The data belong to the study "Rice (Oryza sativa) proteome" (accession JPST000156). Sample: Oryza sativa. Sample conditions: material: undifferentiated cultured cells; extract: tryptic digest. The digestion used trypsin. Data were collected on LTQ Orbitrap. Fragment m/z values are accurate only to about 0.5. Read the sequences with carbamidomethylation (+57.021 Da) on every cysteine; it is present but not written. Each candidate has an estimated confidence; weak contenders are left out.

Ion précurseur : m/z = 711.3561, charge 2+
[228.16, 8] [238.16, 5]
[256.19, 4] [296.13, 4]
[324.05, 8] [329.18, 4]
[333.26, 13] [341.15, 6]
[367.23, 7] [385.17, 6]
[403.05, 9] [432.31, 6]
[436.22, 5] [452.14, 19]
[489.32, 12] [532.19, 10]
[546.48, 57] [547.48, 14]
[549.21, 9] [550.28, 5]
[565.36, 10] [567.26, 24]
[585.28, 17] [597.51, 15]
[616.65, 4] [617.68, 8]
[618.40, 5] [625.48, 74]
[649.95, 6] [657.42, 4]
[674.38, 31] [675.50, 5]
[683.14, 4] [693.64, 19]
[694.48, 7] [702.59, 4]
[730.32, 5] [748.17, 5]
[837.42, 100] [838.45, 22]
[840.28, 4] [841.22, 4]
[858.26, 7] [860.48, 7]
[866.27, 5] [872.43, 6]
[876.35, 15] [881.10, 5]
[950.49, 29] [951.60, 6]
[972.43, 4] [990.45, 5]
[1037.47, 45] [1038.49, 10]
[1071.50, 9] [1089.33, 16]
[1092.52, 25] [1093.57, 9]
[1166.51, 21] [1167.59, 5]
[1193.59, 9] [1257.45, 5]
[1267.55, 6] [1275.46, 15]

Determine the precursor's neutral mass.
1420.698 Da; that is (m/z − 1.00728) times 2.

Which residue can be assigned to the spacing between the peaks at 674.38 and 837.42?
Subtraction gives 163.04, which matches the residue mass of tyrosine (Y) (163.06).

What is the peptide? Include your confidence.
GPTESIYQGGVWK (confidence 99%)

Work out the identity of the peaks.
333.26 is y2; 432.31 is y3; 489.32 is y4; 546.48 is y5; 674.38 is y6; 837.42 is y7; 950.49 is y8; 1037.47 is y9; 1166.51 is y10; 1267.55 is y11; 256.19 is b3; 385.17 is b4; 585.28 is b6; 748.17 is b7; 876.35 is b8; 990.45 is b10; 1089.33 is b11; 1275.46 is b12; 657.42 is y6-NH3; 625.48 is y11-H2O++; 238.16 is b3-H2O; 367.23 is b4-H2O; 567.26 is b6-H2O; 730.32 is b7-H2O; 858.26 is b8-H2O; 972.43 is b10-H2O; 1071.50 is b11-H2O; 1257.45 is b12-H2O; 228.16 is a3; 547.48 is y5 isotope; 675.50 is y6 isotope; 838.45 is y7 isotope; 951.60 is y8 isotope; 1038.49 is y9 isotope; 1167.59 is y10 isotope

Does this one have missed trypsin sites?
None.

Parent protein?
E2 ubiquitin-conjugating enzyme (OsJ_31710, A0A8J8XMC8), residues 38 to 50; the same sequence is also encoded elsewhere (other genes: 1).